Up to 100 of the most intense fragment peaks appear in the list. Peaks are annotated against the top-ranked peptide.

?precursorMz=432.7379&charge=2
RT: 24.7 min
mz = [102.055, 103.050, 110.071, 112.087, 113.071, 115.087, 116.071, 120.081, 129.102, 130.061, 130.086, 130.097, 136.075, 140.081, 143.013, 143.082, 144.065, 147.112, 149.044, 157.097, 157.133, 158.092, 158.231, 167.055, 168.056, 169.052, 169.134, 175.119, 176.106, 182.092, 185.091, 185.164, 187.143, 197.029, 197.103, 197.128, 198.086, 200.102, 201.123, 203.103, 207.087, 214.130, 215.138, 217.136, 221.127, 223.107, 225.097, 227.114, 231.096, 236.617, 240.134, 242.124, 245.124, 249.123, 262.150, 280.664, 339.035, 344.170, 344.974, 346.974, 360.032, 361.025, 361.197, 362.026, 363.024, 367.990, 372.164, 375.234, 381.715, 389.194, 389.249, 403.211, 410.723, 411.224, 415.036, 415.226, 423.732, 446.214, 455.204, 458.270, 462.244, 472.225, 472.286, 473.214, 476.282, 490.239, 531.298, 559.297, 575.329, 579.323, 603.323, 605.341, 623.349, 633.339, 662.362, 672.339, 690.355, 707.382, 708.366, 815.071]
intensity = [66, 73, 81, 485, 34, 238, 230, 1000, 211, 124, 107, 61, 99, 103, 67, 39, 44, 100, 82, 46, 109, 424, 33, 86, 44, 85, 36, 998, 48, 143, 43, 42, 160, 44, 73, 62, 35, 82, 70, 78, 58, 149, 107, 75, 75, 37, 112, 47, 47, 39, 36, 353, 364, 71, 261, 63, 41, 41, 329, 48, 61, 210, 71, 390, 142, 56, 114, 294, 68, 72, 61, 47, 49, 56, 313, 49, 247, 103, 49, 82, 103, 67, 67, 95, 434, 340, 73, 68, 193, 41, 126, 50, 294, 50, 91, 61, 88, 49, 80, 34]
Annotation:
112.087 R-NH3 immonium
120.081 F immonium
158.092 y1-NH3
175.119 y1
187.143 int. TI-CO
197.128 int. TI-H2O
201.123 int. IS
214.130 a2
215.138 int. TI
221.127 int. FT-CO
225.097 b2-NH3
236.617 b4-H2O^2
242.124 b2
245.124 y2-NH3
249.123 int. FT
262.150 y2
361.197 a3
372.164 b3-NH3
375.234 y3
381.715 y6-NH3^2
389.194 b3
423.732 prec-H2O^2
458.270 y4-H2O
462.244 a4
472.225 b4-H2O
473.214 b4-NH3
476.282 y4
490.239 b4
575.329 a5
603.323 b5
605.341 y5-H2O
623.349 y5
662.362 a6
672.339 b6-H2O
690.355 b6
ID: [Formyl]-GRFTISR
P(correct): 0.90
Other possibilities: none
Modifications: formylation on the N-terminus
Calculated monoisotopic mass: 863.4614 Da
Error: -0.1 ppm
Matched intensity: 57%
Backbone bonds with an ion: 5 of 6
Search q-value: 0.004
Observed mass: 863.461 Da
Order not fixed by the main ion series: G1-R2

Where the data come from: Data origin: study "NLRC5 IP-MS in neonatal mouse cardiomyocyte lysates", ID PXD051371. Derived from Mus musculus. Digest: trypsin. Instrument and fragmentation method: Q Exactive HF, HCD.